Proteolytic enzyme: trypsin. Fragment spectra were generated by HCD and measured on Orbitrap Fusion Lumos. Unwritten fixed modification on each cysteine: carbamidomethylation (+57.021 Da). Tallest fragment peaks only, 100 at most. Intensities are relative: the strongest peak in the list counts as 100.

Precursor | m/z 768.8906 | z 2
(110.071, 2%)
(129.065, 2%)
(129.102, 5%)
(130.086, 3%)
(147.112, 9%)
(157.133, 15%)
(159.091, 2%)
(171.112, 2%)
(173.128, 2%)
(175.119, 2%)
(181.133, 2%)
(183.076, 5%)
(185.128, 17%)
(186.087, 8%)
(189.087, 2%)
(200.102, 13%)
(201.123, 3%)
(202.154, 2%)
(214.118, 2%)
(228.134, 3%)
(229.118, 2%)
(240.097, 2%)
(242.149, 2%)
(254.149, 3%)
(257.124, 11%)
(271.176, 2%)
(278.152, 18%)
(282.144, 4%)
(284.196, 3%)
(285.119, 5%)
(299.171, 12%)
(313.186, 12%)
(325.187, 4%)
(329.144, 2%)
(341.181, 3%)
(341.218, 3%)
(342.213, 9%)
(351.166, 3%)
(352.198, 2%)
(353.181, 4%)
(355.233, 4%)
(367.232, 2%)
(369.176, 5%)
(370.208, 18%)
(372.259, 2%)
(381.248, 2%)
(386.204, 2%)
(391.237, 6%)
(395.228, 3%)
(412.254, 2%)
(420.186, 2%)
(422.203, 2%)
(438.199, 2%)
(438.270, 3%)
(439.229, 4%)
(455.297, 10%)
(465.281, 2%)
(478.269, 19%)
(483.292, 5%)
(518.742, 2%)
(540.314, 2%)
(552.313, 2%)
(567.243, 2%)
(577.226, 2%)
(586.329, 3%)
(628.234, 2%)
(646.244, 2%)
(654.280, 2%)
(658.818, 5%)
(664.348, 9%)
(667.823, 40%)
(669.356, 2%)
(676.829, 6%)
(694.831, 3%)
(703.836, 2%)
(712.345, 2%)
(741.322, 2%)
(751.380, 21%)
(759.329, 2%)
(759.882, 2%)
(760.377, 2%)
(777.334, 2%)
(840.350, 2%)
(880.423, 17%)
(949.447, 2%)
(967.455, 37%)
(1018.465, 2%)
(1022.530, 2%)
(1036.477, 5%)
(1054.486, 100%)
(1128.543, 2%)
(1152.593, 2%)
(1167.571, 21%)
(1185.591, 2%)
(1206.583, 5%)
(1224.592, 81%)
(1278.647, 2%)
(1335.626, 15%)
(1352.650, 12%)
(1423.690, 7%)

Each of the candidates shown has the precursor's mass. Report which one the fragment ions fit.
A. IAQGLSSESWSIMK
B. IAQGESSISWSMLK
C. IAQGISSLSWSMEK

Select A (IAQGLSSESWSIMK). How many b and y ions match? 19 for A, 14 for B and 14 for C.

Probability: 99%
Matched peaks: 129.102 -> y1-H2O, 130.086 -> y1-NH3, 147.112 -> y1, 157.133 -> a2, 159.091 -> immonium W, 171.112 -> internal GL, 173.128 -> internal LS-CO, 185.128 -> b2, 186.087 -> internal QG, 200.102 -> internal AQ, 201.123 -> internal LS, 257.124 -> internal AQG, 278.152 -> y2, 299.171 -> internal QGL, 313.186 -> b3, 342.213 -> a4, 352.198 -> b4-H2O, 353.181 -> b4-NH3, 370.208 -> b4, 386.204 -> internal QGLS, 391.237 -> y3, 455.297 -> a5, 465.281 -> b5-H2O, 478.269 -> y4, 483.292 -> b5, 518.742 -> y9-H2O++, 552.313 -> b6-H2O, 664.348 -> y5, 667.823 -> y12-H2O++, 676.829 -> y12++, 703.836 -> y13-NH3++, 712.345 -> y13++, 751.380 -> y6, 759.882 -> prec-H2O++, 760.377 -> prec-NH3++, 880.423 -> y7, 949.447 -> y8-H2O, 967.455 -> y8, 1036.477 -> y9-H2O, 1054.486 -> y9, 1167.571 -> y10, 1206.583 -> y11-H2O, 1224.592 -> y11, 1335.626 -> y12-NH3, 1352.650 -> y12, 1423.690 -> y13